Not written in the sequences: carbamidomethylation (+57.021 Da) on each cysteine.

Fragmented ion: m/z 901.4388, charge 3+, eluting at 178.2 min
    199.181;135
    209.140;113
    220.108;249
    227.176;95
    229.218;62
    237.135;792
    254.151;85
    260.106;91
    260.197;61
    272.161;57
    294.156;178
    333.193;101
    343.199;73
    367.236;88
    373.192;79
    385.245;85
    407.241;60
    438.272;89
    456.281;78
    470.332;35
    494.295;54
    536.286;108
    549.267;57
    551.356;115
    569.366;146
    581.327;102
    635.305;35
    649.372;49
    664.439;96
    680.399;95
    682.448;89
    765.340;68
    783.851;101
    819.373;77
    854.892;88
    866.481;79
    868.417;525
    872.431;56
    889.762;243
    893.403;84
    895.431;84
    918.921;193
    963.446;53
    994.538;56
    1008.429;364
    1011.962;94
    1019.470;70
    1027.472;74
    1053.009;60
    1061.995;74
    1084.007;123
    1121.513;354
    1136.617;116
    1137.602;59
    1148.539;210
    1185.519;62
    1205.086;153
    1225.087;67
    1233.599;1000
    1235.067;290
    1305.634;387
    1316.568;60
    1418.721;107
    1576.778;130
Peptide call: VHGLEIQGRDCGEDAAQWVSSFLK, very strong, 99%
Calculated mass: 2701.2918 Da
Precursor mass error: +1.0 ppm
Backbone bonds with an ion: 16 of 23
From protein: Mitochondrial amidoxime-reducing component 1 (Mtarc1, Q9CW42)
Residues: 154-177
Organism: Mus musculus
Residues whose order the peaks leave open: G8-D14, L23-K24
Ion assignments: {"y2 +LK": 260.20, "y4 +SF": 494.30, "y5 +S": 581.33, "y6 +V": 680.40, "y7 +W": 866.48, "y8 +Q": 994.54, "y10 +AA": 1136.62, "y17++": 963.45, "y18++ +Q": 1027.47, "y19++ +I": 1084.01, "y21++ +LE": 1205.09, "y22++ +G": 1233.60, "y23+++ +H": 868.42, "b2 +VH": 237.14, "b3 +G": 294.16, "b4 +L": 407.24, "b5 +E": 536.29, "b6 +I": 649.37, "b14++": 783.85, "b15++ +A": 819.37, "b16++ +A": 854.89, "b17++ +Q": 918.92, "b18++ +W": 1011.96, "b21++ +VSS": 1148.54, "y22-NH3++": 1225.09, "a2": 209.14, "prec-H2O+++": 895.43}
Looks chimeric with: ILGTLALIDQSETDWK/2 at m/z 901.98, with b2 227.18, y2 333.19, b4 385.25, y4 549.27, b6 569.37, b7 682.45, y6 765.34, y7 893.40, y8 1008.43, y9 1121.51, y11 1305.63, y12 1418.72

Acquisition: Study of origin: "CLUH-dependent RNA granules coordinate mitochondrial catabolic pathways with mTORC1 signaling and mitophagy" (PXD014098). The origin of the sample is Mus musculus. Proteolytic enzyme: trypsin. Spectra from Q Exactive, fragmentation method HCD.